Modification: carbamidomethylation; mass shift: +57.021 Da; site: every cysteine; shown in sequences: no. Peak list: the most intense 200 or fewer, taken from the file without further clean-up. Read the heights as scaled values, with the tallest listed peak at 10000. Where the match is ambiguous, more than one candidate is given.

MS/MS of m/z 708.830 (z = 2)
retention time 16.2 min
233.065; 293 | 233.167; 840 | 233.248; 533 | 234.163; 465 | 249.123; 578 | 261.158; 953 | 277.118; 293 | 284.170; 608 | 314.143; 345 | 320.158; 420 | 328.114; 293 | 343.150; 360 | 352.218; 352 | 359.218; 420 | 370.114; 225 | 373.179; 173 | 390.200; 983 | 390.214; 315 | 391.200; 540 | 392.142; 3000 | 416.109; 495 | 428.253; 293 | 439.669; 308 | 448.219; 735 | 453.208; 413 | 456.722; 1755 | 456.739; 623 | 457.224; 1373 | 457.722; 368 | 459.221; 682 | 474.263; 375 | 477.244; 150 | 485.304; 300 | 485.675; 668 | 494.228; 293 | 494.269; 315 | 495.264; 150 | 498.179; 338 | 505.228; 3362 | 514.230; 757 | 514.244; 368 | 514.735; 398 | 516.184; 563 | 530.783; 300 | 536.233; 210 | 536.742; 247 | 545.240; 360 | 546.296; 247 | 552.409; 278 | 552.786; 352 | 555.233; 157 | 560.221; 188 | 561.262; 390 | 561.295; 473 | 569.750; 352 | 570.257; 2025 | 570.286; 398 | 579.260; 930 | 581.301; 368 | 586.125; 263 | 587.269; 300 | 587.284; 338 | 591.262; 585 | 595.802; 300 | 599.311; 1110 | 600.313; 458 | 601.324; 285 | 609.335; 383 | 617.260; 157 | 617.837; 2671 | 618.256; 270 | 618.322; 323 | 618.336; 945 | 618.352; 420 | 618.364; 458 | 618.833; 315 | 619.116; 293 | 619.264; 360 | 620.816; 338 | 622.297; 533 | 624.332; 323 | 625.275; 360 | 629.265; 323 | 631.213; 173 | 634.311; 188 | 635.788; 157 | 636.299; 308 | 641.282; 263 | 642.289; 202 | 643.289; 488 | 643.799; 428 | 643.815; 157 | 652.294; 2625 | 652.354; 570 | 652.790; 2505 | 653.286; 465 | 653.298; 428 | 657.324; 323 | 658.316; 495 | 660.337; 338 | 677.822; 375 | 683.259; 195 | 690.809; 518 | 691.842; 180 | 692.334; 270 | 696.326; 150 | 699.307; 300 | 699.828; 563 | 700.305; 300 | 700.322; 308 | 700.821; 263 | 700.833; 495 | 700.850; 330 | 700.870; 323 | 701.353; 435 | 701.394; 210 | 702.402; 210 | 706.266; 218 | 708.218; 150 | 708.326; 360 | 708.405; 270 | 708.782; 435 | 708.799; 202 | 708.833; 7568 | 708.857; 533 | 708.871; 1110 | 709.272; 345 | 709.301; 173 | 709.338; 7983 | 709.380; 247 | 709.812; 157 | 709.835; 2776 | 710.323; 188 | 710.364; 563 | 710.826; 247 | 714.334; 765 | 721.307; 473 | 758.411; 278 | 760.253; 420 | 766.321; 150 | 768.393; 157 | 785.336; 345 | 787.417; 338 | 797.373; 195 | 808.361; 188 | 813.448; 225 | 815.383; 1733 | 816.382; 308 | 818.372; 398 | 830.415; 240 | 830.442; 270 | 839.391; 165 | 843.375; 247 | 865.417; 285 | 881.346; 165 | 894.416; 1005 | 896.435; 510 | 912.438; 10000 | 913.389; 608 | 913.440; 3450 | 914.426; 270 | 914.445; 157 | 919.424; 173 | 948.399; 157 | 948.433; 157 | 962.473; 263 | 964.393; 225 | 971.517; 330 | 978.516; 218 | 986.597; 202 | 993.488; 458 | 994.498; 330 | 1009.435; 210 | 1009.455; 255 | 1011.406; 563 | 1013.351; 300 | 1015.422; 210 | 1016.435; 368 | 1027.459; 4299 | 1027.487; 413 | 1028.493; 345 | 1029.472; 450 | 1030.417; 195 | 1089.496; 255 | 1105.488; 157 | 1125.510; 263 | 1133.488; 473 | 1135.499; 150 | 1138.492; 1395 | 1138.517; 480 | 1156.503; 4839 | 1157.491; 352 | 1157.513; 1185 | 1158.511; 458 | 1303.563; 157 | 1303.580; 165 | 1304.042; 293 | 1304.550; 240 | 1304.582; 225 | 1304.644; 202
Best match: IFEDPTDSDLHK
How sure: 99%
Could also be: -
Modifications: none
Calculated monoisotopic mass: 1415.6569 Da
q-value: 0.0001
Organism: Homo sapiens
Observed mass: 1415.645 Da
Assignments: y8+ (912.438), precursor++ (708.833), y10+ (1156.503), y9+ (1027.459), y8+ isotope (913.440), b4+ (505.228), internal-FED (392.142), y11++ (652.294), y11++ isotope (652.790), y8++ (456.722), y7+ (815.383), y10-H2O+ (1138.492), y8++ isotope (457.224), y10+ isotope (1157.513), y5+ (599.311), y8-H2O+ (894.416), b3+ (390.200), b2+ (261.158), a2+ (233.167), y6+ (714.334), y9++ (514.230), y2+ (284.170), internal-FE-CO (249.123), precursor-H2O++ (699.828), b3+ isotope (391.200), y11-H2O++ (643.289), b10+ (1133.488), y11++ 2nd isotope (653.286), y5+ isotope (600.313), y10+ 2nd isotope (1158.511), y11++ 2nd isotope (653.298), internal-SDLH (453.208), y9++ isotope (514.735), y8++ 2nd isotope (457.722), y5-H2O+ (581.301), y10-H2O++ (569.750), y4-H2O+ (494.269), y7+ isotope (816.382), internal-FE (277.118), y9-H2O+ (1009.455), y7-H2O+ (797.373), b11++ (635.788), y8+ 2nd isotope (914.445), y11+ (1303.563), y6-H2O+ (696.326)

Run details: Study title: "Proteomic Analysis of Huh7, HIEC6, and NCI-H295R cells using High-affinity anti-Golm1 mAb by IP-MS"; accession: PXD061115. The biological material was derived from Homo sapiens. Experimental condition: strain: HIEC-6; treatment: anti-Golm1 (GP73) antibody pull-down; extract: immunoprecipitation. Peptides were generated by digestion with trypsin. Spectra from Bruker Daltonics timsTOF series.